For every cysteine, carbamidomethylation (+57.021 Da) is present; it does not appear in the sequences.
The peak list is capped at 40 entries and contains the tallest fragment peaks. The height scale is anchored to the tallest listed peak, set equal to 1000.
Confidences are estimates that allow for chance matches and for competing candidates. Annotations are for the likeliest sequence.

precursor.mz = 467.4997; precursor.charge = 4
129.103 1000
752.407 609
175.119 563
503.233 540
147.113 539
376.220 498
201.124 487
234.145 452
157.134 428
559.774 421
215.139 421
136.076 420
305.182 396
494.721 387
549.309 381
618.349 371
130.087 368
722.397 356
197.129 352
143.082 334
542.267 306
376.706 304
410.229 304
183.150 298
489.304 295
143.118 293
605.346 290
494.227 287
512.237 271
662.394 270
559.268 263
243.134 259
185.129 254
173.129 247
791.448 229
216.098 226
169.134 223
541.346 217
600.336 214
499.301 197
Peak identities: 147.113 y1, 234.145 y2, 305.182 y3, 376.220 y4, 489.304 y5, 618.349 y6, 512.237 b10^2+, 129.103 y1-18, 130.087 y1-17, 600.336 y6-18, 503.233 b10-18^2+, 559.774 b11-18^2+, 216.098 AGS internal
ID: QGMKPEHAGSLIELAASK
Estimated confidence: 90%
Elemental formula: C80H135N23O26S; Monoisotopic mass: 1865.9669 Da; Backbone bonds with an ion: 7 of 17; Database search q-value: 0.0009; Species: Mus musculus; Measured neutral mass: 1865.970 Da

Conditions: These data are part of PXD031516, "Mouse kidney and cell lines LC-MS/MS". Sample from Mus musculus. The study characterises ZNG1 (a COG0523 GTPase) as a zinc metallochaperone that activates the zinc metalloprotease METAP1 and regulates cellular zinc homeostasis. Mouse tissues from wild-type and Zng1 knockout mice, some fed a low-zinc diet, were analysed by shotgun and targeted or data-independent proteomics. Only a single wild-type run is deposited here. Tissue lysed, protein reduced/alkylated, digested (Trypsin/Lys-C on S-traps or LysN in urea), MCX/C18 cleanup; nanoLC C18 on Q Exactive Plus (top10 DDA) or EvoSep One with Orbitrap Fusion (DIA, 16 m/z windows). The enzyme used for digestion was trypsin. Frag. method: HCD.